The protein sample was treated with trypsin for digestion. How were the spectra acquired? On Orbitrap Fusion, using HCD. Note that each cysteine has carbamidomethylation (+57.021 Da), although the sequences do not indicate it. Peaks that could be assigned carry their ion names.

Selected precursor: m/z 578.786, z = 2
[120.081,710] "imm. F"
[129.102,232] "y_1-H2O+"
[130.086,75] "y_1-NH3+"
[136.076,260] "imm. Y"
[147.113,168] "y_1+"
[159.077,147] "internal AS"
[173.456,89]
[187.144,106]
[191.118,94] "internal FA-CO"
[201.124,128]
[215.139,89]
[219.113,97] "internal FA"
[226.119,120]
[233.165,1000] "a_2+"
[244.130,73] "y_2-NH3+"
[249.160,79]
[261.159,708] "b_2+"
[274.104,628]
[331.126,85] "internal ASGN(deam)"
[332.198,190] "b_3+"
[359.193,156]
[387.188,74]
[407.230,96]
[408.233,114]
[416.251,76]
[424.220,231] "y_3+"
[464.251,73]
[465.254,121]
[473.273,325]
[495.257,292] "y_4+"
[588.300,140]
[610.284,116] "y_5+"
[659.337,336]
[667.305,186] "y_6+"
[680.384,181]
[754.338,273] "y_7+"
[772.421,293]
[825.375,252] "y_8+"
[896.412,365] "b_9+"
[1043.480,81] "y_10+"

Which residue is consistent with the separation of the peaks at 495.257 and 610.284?
Observed 115.027, residue mass 115.027, matched to asparagine (N) with deamidation.

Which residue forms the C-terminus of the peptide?
Lysine (K).

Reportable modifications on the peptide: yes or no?
Yes, this peptide has deamidation on N7.

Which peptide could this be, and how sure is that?
1. IFAASGN(deam)AYNK (prob. 90%)
2. IFAASGNAYN(deam)K (prob. 5%)
The doubt is over which residue is modified.

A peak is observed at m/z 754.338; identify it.
The ion y_7+ accounts for m/z 754.338: the last 7 residues (SGNAYNK), charge 1+.

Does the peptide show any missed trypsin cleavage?
No missed sites.

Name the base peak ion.
The ion a_2+ gives the peak at m/z 233.165; it corresponds to the first 2 residues (IF), charge 1+, minus CO.

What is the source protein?
Phosphoribosylamine--glycine ligase (purD, Q8REV7), residues 28 to 38.